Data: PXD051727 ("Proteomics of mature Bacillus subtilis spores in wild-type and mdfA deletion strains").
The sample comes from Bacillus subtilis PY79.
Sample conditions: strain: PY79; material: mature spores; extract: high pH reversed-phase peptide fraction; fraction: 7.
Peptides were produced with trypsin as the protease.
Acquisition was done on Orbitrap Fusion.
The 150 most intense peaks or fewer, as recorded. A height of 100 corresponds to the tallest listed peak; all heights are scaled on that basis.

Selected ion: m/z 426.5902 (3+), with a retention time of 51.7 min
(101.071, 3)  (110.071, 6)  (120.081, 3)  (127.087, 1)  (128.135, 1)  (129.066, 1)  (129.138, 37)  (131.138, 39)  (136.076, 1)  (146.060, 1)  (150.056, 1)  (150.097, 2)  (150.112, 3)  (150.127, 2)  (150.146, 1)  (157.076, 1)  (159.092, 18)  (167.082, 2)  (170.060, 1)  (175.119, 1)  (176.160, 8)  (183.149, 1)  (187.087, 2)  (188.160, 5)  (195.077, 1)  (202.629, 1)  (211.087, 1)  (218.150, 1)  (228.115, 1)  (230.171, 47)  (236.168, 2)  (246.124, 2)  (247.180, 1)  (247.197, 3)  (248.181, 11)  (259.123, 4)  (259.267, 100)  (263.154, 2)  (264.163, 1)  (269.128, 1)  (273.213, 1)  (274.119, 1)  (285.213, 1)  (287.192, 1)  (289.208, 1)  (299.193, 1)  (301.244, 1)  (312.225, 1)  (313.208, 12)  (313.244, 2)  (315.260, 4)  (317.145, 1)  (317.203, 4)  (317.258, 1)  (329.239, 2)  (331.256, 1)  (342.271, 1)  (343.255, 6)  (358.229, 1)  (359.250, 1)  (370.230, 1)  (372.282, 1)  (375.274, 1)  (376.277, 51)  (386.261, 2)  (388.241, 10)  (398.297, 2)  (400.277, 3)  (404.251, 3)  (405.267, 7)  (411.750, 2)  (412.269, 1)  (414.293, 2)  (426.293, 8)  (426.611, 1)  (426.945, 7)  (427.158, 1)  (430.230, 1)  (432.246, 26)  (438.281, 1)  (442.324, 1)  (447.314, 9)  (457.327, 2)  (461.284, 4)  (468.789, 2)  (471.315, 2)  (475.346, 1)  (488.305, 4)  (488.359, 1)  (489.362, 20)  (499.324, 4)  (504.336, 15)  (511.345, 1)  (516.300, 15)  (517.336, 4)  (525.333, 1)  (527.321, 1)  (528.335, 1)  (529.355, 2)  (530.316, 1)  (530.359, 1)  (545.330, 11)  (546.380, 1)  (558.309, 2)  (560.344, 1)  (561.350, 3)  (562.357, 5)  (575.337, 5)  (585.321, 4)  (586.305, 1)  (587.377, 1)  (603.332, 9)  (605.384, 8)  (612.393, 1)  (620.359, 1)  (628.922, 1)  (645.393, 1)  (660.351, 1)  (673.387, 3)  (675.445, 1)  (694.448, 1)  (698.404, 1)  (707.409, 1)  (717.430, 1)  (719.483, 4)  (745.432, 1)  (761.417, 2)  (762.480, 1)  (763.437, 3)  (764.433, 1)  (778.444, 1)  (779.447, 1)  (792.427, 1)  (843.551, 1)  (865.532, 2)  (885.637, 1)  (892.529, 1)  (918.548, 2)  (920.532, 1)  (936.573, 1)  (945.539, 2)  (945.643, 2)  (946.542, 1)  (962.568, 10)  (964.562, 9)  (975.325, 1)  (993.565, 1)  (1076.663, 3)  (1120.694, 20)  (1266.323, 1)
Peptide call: (tmt)-SAQSWLK(tmt) [0.99]
Mods: a TMT 6/10/11-plex tag on the N-terminus and a TMT 6/10/11-plex tag on K7 | Theoretical neutral mass: 1276.7545 Da | Error: -4.5 ppm | Bonds covered: 6 of 6 | Protein match: 2-oxoglutaramate amidase (mtnU, O31664) | Location: 63-69 | Taxon: Bacillus subtilis | Observed mass: 1276.749 Da | Order not shown by the fragments: none
Identified fragments: 101.071 -> immonium Q; 128.135 -> tag reporter; 129.138 -> tag reporter; 131.138 -> tag reporter; 159.092 -> immonium W; 230.171 -> tag ion; 289.208 -> a(1); 317.203 -> b(1); 359.250 -> y(1)-17; 370.230 -> b(2)-18; 376.277 -> y(1); 388.241 -> b(2); 488.305 -> a(3); 489.362 -> y(2); 516.300 -> b(3); 575.337 -> a(4); 585.321 -> b(4)-18; 586.305 -> b(4)-17; 603.332 -> b(4); 675.445 -> y(3); 762.480 -> y(4)